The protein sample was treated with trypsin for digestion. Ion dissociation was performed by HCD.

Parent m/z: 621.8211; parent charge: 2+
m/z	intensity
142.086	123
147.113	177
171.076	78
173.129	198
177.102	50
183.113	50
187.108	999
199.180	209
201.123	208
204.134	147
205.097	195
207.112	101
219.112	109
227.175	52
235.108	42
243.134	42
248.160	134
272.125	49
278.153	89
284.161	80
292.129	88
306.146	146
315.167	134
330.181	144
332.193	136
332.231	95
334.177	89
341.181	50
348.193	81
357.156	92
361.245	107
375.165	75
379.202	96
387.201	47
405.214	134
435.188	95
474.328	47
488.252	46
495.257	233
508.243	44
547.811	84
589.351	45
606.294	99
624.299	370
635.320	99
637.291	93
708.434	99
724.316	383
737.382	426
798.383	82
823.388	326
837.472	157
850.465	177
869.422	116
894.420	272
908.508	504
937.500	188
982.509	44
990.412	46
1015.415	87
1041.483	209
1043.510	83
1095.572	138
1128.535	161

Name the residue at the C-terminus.
Lysine (K).

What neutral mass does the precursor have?
1241.628 Da. Working: subtract the proton mass 1.00728 from the m/z, then multiply by 2.

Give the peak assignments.
147.113	y(1) +K
204.134	y(2) +G
332.193	y(3) +Q
495.257	y(4) +Y
624.299	y(5) +E
737.382	y(6) +I
850.465	y(7) +L
937.500	y(8) +S
1095.572	y(10) +GT
205.097	b(2) +FG
306.146	b(3) +T
187.108	y(2)-NH3
315.167	y(3)-NH3
606.294	y(5)-H2O
375.165	b(4)-H2O
488.252	b(5)-H2O
177.102	a(2)
278.153	a(3)
173.129	internal SL-CO
183.113	internal SL-H2O
199.180	internal LI-CO
201.123	internal SL
227.175	internal LI
243.134	internal IE
292.129	internal YQ

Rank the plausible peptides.
#1 FGTSLIEYQGK: 0.99

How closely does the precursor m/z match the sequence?
The theoretical m/z is 621.8219, which gives an error of -1.3 ppm.

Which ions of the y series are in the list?
y1, y2, y3, y4, y5, y6, y7, y8 and y10.

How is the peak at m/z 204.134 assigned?
Ion: y(2). m/z: 204.134. Corresponds to the last 2 residues (GK), charge 1+.